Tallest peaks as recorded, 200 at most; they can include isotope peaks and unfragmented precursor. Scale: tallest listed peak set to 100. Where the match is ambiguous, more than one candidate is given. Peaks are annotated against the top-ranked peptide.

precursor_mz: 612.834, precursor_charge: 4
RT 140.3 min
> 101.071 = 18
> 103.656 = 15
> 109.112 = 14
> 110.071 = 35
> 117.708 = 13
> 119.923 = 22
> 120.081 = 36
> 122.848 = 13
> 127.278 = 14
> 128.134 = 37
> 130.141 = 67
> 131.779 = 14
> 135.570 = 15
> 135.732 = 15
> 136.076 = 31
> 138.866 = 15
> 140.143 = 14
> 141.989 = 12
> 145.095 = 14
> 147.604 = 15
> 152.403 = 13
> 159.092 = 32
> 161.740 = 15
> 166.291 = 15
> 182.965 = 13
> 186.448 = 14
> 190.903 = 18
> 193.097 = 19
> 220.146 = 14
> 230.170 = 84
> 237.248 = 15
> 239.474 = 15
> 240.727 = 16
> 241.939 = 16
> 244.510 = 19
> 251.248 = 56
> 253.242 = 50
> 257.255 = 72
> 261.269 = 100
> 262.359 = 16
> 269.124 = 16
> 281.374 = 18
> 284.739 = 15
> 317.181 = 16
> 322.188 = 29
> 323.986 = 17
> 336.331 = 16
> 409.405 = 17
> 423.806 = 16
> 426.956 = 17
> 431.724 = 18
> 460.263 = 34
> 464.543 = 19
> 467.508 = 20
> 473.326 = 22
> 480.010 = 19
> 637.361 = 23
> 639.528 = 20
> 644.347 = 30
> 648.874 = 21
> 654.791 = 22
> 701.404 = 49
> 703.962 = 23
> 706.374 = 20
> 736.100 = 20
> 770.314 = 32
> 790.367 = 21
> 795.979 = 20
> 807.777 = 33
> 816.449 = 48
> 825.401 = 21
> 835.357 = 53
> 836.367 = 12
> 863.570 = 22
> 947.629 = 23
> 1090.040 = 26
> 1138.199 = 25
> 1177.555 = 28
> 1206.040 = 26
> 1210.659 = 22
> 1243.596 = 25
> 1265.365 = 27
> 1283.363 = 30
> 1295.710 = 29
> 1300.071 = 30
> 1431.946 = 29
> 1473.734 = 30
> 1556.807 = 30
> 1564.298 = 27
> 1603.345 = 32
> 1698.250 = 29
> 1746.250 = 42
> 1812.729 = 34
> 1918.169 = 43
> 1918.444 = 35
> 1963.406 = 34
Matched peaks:
* 322.188 = y2 +FR
* 835.357 = y7
* 460.263 = b2 +(tmt)-TE
* 701.404 = b4 +LQ
* 644.347 = y9-H2O^2
* 101.071 = immonium Q
* 120.081 = immonium F
* 230.170 = tag ion
* 128.134 = reporter
* 130.141 = reporter
* 836.367 = y7 M+1
Proposed peptide: (tmt)-TELQNITNLK(tmt)PDGEDFR (prob. 0.90)
Formula: C101[13C]8H176N26[15N]2O35
Calculated mass: 2447.3062 Da
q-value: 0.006
Species: Mytilus galloprovincialis
Neutral mass: 2447.307 Da
Residues the ladder does not order: T1-E2, L3-Q4, N5-K10, P11-D15, F16-R17

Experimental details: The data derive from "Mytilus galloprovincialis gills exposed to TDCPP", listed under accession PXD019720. Sample source (organism): Mytilus galloprovincialis. Sample conditions: run type: fraction series; material: gills; mixed conditions: control, solvent control (acetone) and TDCPP 10 µg/L at 7 and 28 days; extract: high pH reversed-phase peptide fraction; fraction: fraction 4. Digestion enzyme: trypsin. Acquisition instrument: LTQ Orbitrap Elite.